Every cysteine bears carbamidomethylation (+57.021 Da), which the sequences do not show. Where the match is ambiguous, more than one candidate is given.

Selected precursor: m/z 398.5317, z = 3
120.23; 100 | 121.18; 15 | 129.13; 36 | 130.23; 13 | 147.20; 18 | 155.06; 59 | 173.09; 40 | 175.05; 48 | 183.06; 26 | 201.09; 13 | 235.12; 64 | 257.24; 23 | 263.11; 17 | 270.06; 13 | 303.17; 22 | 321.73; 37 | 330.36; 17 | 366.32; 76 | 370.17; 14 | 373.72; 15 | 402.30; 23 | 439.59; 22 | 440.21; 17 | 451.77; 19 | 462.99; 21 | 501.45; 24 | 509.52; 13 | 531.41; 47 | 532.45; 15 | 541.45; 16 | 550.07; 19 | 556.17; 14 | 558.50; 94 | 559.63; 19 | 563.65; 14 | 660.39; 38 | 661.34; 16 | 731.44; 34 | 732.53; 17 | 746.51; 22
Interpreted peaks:
ion	m/z
immonium F	120.23
a2	173.09
y1	175.05
b2-H2O	183.06
b2	201.09
y2	303.17
y6^2	366.32
y3	402.30
y7^2	440.21
b9-H2O^2	501.45
y4	531.41
y4+i	532.45
y5	660.39
y5+i	661.34
y6	731.44
y6+i	732.53
Candidates, best first:
1) EADFAEEVKR (almost certain, 99%)
Modified residues: none
Calculated mass: 1192.5724 Da
Matched intensity: 48%
Bonds covered: 8 of 9
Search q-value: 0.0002

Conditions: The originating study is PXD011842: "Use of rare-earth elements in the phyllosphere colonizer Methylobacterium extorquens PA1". Taxon: Methylorubrum extorquens PA1. Sample details: strain: PA1; material: bacterial cells. Enzyme used for proteolysis: trypsin. Setup: Orbitrap Fusion, HCD. Fragments were measured at unit resolution, so match them within 0.5 m/z.